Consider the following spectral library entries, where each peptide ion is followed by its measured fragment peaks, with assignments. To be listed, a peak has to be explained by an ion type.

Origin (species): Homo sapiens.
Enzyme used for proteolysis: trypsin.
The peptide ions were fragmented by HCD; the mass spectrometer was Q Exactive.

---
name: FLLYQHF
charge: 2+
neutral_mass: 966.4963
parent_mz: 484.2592
ions:
  - mz: 84.045
    relInt: 4
    label: "immonium Q-NH3"
  - mz: 86.097
    relInt: 67
    label: "immonium L/I"
  - mz: 101.072
    relInt: 4
    label: "immonium Q"
  - mz: 110.072
    relInt: 9
    label: "immonium H"
  - mz: 120.082
    relInt: 100
    label: "immonium F"
  - mz: 136.076
    relInt: 4
    label: "immonium Y"
  - mz: 166.087
    relInt: 2
    label: "y1"
  - mz: 199.182
    relInt: 2
    label: "internal LL-CO"
  - mz: 227.176
    relInt: 1
    label: "internal LL"
  - mz: 233.166
    relInt: 73
    label: "a2"
  - mz: 261.161
    relInt: 26
    label: "b2"
  - mz: 285.136
    relInt: 2
    label: "y2-H2O"
  - mz: 303.147
    relInt: 23
    label: "y2"
  - mz: 413.194
    relInt: 3
    label: "y3-H2O"
  - mz: 414.177
    relInt: 4
    label: "y3-NH3"
  - mz: 429.190
    relInt: 2
    label: "internal YQH"
  - mz: 431.205
    relInt: 2
    label: "y3"
  - mz: 542.274
    relInt: 2
    label: "internal LYQH"
  - mz: 594.269
    relInt: 4
    label: "y4"
  - mz: 707.353
    relInt: 12
    label: "y5"
Confidence in the match: 98%